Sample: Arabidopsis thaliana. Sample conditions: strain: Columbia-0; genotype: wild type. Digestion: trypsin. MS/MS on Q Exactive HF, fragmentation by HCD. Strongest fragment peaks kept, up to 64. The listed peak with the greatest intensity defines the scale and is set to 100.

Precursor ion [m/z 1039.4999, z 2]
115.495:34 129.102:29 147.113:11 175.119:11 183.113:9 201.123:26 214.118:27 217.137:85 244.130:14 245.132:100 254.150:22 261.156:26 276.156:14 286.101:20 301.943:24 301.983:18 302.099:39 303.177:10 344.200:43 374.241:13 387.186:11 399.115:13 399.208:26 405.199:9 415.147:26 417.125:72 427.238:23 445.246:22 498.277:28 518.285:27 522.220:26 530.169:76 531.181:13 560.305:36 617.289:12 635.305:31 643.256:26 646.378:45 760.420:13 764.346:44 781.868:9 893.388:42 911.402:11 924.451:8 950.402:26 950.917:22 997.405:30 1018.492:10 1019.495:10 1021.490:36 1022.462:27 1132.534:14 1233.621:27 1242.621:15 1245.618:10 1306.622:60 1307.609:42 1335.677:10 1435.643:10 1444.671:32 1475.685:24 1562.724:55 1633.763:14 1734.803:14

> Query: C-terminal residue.
K = lysine.

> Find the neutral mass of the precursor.
Evaluating 2 × (m/z − 1.00728) gives 2076.985 Da.

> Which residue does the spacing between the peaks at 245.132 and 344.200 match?
Gap of 99.068 observed, consistent with residue mass 99.068 for valine (V).

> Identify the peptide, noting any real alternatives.
1) MIVTASN[Deamidated]DLNEETVDALNK [very likely]

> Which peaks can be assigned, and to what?
129.102 [y1-18]; 147.113 [y1]; 217.137 [a2]; 244.130 [y2-17]; 245.132 [b2]; 261.156 [y2]; 344.200 [b3]; 374.241 [y3]; 387.186 [internal TVDA]; 427.238 [b4-18]; 445.246 [b4]; 498.277 [b5-18]; 560.305 [y5]; 760.420 [y7]; 781.868 [y14^2]; 1018.492 [y9]; 1019.495 [y9 iso1]; 1132.534 [y10]; 1245.618 [y11]; 1475.685 [y13]; 1562.724 [y14]; 1633.763 [y15]; 1734.803 [y16]

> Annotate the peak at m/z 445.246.
m/z 445.246 = b4; the first 4 residues (MIVT), charge 1+.

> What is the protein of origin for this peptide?
Nicotinate phosphoribosyltransferase 1 (NAPRT1, Q8RWM2), residues 363 to 381; it is shared, with other genes numbering 1.

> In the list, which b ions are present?
b2, b3 and b4.

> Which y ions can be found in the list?
y1, y2, y3, y5, y7, y9, y10, y11, y13, y14, y15 and y16.